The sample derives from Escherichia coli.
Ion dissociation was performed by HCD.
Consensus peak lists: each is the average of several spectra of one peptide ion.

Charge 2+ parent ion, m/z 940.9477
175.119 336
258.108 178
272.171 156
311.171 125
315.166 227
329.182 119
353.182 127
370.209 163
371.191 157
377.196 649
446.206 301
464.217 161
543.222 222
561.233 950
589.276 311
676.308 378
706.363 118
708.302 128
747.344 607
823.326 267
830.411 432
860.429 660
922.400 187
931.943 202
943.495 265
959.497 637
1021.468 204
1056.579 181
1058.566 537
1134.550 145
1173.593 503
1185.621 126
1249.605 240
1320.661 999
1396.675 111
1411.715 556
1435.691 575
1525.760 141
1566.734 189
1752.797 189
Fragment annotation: 175.119 y1 +R | 377.196 y3 +AM | 589.276 y5 +PD | 676.308 y6 +S | 747.344 y7 +A | 860.429 y8 +I | 959.497 y9 +V | 1058.566 y10 +V | 1173.593 y11 +D | 1320.661 y12 +F | 1435.691 y13 +N(+0.98) | 1566.734 y14 +M | 1752.797 y16 +GE | 315.166 b3 +KGE | 446.206 b4 +M | 561.233 b5 +N(+0.98) | 708.302 b6 +F | 823.326 b7 +D | 922.400 b8 +V | 1021.468 b9 +V | 1134.550 b10 +I | 543.222 b5-H2O | 931.943 p-H2O^2
Peptide: KGEMN(+0.98)FDVVIASPDAMR
Confidence in the match: 0.99
Could also be: none
Mods: deamidation on N5 | Theoretical neutral mass: 1879.8808 Da | Share of listed intensity explained: 74% | Backbone bonds with an ion: 13 of 16 | Taxon: Escherichia coli | Order not fixed by the main ion series: G2-E3, P13-D14, A15-M16